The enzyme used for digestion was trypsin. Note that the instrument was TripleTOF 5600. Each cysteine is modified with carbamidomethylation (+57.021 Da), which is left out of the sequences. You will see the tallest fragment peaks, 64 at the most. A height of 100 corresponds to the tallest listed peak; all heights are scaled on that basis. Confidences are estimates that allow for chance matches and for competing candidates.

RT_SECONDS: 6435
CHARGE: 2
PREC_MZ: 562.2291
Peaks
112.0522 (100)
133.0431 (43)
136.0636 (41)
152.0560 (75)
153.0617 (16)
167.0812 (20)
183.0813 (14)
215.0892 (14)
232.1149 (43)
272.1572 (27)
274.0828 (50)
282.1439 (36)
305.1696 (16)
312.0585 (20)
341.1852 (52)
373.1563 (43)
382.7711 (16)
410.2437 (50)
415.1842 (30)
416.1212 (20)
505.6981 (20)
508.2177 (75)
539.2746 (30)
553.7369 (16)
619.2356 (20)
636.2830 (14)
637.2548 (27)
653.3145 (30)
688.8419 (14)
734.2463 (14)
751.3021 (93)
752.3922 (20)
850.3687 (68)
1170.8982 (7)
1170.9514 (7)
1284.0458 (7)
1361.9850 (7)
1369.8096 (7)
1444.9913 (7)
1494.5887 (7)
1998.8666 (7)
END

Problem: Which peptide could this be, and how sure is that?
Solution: {"[Acetyl]-ACVNEPS[Phospho]PK": "near certain, 98%"}

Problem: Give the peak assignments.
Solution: y4 at 508.2177, y5 at 637.2548, y6 at 751.3021, y7 at 850.3687, y8++ at 505.6981, b2 at 274.0828, b3 at 373.1563, y4-H3PO4 at 410.2437, y5-H3PO4 at 539.2746, y6-H3PO4 at 653.3145, y7-H3PO4 at 752.3922, immonium C(cam) at 133.0431

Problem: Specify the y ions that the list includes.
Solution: y4, y5, y6, y7 and y8.